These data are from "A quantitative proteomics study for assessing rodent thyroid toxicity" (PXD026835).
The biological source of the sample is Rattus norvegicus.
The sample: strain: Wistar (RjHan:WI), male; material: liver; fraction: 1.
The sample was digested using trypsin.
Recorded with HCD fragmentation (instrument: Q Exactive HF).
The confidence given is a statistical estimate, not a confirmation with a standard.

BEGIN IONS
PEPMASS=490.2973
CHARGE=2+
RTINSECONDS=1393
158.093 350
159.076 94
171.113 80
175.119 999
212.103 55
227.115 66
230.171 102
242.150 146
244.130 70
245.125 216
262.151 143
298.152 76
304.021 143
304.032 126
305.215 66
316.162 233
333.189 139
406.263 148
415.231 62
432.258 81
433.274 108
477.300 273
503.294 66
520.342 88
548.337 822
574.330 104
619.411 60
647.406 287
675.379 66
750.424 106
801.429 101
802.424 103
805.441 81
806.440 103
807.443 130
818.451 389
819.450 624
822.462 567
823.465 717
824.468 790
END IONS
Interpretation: [TMTpro]-TAAVASR [very strong, 99%]
Mods: a TMTpro tag on the N-terminus
Chemical formula: C35[13C]7H75N11[15N]2O13
Error: +1.8 ppm
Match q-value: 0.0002
Observed mass: 978.580 Da
Stretches of unproven order: none
Peak annotations:
ion	m/z
y1-NH3	158.093
internal AS	159.076
internal AV	171.113
y1	175.119
internal AAV	242.150
y2-NH3	245.125
y2	262.151
tag ion	305.215
y3-NH3	316.162
y3	333.189
b1	406.263
y4-NH3	415.231
y4	432.258
b2	477.300
y5	503.294
a3	520.342
b3	548.337
y6	574.330
a4	619.411
b4	647.406